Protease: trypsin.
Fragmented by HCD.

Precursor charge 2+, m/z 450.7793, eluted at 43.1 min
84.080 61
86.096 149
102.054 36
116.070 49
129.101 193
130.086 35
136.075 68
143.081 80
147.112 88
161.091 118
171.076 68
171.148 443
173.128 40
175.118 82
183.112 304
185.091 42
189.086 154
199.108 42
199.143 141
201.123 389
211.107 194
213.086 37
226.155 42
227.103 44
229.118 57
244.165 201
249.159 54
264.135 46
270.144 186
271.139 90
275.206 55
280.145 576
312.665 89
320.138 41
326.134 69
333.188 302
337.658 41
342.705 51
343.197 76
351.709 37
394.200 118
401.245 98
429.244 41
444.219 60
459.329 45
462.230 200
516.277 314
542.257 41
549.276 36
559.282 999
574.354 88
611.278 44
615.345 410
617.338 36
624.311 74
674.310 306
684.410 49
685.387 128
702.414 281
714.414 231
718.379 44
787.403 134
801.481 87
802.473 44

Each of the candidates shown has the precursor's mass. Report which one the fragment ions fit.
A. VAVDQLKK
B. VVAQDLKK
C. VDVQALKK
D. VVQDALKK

VVQDALKK, labeled D. The matched b and y ions number 4 for A, 7 for B, 5 for C and 9 for D.

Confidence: 0.99
Fragment ions: immonium K-NH3 at 84.080; immonium L/I at 86.096; y1-H2O at 129.101; y1-NH3 at 130.086; y1 at 147.112; a2 at 171.148; b2 at 199.143; y2 at 275.206; y6-H2O++ at 342.705; y6-NH3++ at 343.197; y6++ at 351.709; y7++ at 401.245; y4 at 459.329; y5 at 574.354; y6-H2O at 684.410; y6-NH3 at 685.387; y6 at 702.414; y7 at 801.481
Probable co-eluting peptide: EVDPEGTR (2+, m/z 451.71): y1 at 175.118; b2 at 229.118; y3 at 333.188; y4 at 462.230; y5 at 559.282; y6 at 674.310